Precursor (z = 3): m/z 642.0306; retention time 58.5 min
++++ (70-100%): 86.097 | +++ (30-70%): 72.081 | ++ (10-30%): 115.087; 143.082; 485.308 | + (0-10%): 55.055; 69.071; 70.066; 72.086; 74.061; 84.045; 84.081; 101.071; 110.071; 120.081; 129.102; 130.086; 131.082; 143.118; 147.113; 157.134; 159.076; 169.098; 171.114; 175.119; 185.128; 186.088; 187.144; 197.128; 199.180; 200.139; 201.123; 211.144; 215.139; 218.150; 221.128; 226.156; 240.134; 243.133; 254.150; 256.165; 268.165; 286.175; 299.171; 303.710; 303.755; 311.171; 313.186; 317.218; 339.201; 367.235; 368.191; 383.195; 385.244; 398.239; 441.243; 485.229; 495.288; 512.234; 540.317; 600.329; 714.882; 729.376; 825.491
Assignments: y1 at 147.113, y1^2 at 74.061, y2 at 218.150, y3 at 317.218, y5 at 485.308, y6 at 600.329, y7 at 729.376, b2 at 143.082, b3 at 256.165, b4 at 313.186, b5 at 441.243, b6 at 540.317, b9 at 825.491, y1-H2O at 129.102, y1-NH3 at 130.086, y2-H2O at 200.139, y2-NH3 at 201.123, a2 at 115.087, int GT-CO at 131.082, int LG-CO at 143.118, int AL-CO at 157.134, int GT at 159.076, int PA at 169.098, int LG at 171.114, int AL at 185.128, int GQ at 186.088, int TL-CO at 187.144, int TL-H2O at 197.128, int TL at 215.139, int IE at 243.133, int PAV at 268.165, int TLA at 286.175, int LGQ at 299.171, int PAVA at 339.201, int DPAV at 383.195, int VTLA at 385.244, int LGQV at 398.239, imm(P) at 70.066, imm(V) at 72.081, imm(E-H2O) at 84.045, imm(K-NH3) at 84.081, imm(L/I) at 86.097, imm(Q) at 101.071
Candidate: AALGQVTLAVGTIEDPAVAK
Estimated confidence: 99%
Alternative assignments: none in contention
Molecular formula: C85H146N22O28; Error: +1.2 ppm; Backbone bonds with an ion: 12 of 19; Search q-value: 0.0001; Observed mass: 1923.070 Da

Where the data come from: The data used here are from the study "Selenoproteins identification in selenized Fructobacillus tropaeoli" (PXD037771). The biological source of the sample is Fructobacillus tropaeoli. Experimental condition: strain: CRL 2034; material: cell-free extract; medium: MRSf; time: 24 h growth; extract: size-exclusion chromatography selenium peak fraction, trypsin digest. Proteins were subjected to digestion with trypsin. Spectra from Q Exactive HF, fragmentation method HCD.